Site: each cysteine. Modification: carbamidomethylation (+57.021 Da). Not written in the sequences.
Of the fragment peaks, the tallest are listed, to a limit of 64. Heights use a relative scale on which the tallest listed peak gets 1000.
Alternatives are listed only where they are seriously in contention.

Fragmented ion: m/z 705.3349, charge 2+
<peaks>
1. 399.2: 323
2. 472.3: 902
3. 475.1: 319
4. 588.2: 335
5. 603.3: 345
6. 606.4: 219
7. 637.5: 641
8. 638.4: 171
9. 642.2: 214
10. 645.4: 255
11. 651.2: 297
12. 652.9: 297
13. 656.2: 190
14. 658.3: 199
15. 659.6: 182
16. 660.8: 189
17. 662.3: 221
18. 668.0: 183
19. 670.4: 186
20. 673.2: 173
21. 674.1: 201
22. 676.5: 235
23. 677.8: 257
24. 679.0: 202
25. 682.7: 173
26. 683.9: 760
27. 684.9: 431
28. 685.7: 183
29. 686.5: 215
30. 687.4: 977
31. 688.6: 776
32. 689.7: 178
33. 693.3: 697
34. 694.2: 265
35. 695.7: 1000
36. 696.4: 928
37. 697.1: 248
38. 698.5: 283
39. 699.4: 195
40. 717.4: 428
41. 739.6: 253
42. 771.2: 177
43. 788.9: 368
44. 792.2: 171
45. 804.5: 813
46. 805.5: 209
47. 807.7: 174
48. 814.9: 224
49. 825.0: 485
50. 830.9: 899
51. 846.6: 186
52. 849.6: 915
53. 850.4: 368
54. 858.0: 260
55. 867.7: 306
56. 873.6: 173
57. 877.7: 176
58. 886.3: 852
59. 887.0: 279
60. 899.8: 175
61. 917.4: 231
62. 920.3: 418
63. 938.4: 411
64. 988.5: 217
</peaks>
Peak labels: y4+ = 472.3 | y5+ = 603.3 | y6+ = 717.4 | y7+ = 804.5 | y8+ = 917.4 | y9+ = 988.5 | b5+ = 606.4 | b6+ = 693.3 | b8+ = 938.4 | parent-H2O++ = 696.4 | b6+ M+1 = 694.2 | y7+ M+1 = 805.5
Best hit: EYEALSNMPVEK
Estimated confidence: very strong, 99%
Could also be: none
Modifications: none
Elemental formula: C61H96N14O22S
Precursor error: +0.6 ppm
Intensity explained: 24%
Bonds covered: 6 of 11
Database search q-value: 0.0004
Taxon: Equus caballus
Order not shown by the fragments: E1-E3, P9-K12

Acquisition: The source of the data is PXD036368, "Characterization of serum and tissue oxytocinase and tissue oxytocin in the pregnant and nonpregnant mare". The sample material stems from Equus caballus. Digestion enzyme: trypsin. Source instrument: Orbitrap Fusion. Fragment tolerance: 0.5 m/z.